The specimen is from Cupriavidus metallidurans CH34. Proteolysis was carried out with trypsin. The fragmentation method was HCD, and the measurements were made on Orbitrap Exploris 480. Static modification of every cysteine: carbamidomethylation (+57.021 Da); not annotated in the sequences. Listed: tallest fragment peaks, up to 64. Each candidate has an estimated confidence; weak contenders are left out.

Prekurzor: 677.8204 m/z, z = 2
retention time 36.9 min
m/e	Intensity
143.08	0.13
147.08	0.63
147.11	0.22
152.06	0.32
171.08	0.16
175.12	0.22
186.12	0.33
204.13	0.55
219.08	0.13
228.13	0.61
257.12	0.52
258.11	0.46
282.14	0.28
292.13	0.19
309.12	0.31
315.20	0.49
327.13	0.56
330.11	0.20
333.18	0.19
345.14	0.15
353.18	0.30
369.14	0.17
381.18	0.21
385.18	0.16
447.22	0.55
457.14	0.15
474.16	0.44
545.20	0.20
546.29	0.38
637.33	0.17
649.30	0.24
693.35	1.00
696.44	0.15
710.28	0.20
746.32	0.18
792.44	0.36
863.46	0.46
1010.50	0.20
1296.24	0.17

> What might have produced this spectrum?
ESQM[+15.9949]AVFVNEGK (0.99)

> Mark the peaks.
- y6+, 693.35
- b3-H2O+, 327.13
- y4+, 447.22
- y2+, 204.13
- y8+, 863.46
- b4-H2O+, 474.16
- y5+, 546.29
- y7+, 792.44
- y2-H2O+, 186.12
- y1+, 147.11
- b5-H2O+, 545.20
- y9+, 1010.50
- y3+, 333.18
- b3+, 345.14
- internal M[+15.9949]A, 219.08